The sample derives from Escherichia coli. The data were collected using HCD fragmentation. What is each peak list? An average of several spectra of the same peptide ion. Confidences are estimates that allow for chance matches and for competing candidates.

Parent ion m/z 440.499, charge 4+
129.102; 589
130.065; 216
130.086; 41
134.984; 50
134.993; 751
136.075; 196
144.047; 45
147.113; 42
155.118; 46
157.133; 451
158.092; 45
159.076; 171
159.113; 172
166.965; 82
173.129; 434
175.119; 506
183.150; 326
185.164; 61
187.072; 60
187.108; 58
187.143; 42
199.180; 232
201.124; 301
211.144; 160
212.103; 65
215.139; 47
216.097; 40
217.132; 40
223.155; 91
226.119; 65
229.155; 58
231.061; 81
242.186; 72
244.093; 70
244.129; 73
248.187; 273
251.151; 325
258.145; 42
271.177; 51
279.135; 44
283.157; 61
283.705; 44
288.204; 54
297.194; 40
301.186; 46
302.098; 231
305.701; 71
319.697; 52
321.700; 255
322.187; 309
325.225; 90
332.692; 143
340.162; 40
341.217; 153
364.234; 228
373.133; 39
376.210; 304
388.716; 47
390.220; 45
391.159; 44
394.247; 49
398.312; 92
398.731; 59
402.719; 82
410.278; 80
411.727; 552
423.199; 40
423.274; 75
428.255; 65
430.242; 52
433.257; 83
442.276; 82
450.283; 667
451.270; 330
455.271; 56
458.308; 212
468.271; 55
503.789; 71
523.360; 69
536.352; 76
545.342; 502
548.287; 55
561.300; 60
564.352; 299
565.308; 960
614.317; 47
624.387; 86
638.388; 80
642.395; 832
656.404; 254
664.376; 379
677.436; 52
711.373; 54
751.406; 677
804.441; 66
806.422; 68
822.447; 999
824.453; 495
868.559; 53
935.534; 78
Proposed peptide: PLKALDDAIASVDKFR
Certainty: very strong, 99%
Next best: n/a
Molecular formula: C79H131N21O24
Monoisotopic mass: 1757.9676 Da
Bond coverage: 13 of 15
Residues the ladder does not order: P1-L2, K3-A4
Peak annotations: y1-NH3 = 158.09 | int. AS = 159.08 | int. SV-CO = 159.11 | y1 = 175.12 | a2 = 183.15 | int. DA = 187.07 | int. SV = 187.11 | b2 = 211.14 | y3-NH3++ = 217.13 | int. DD = 231.06 | int. LK = 242.19 | int. DK = 244.13 | int. ASV = 258.15 | y4++ = 283.16 | int. DDA = 302.10 | b6++ = 319.70 | y2 = 322.19 | y5++ = 332.69 | y6++ = 376.21 | y7-H2O++ = 402.72 | b4 = 410.28 | y7++ = 411.73 | int. KALD = 428.26 | y3-NH3 = 433.26 | y3 = 450.28 | y8++ = 468.27 | y9++ = 503.79 | b5 = 523.36 | y10++ = 561.30 | y4 = 565.31 | b6 = 638.39 | y5 = 664.38 | y6 = 751.41 | y7-H2O = 804.44 | y7 = 822.45 | b8 = 824.45 | y8 = 935.53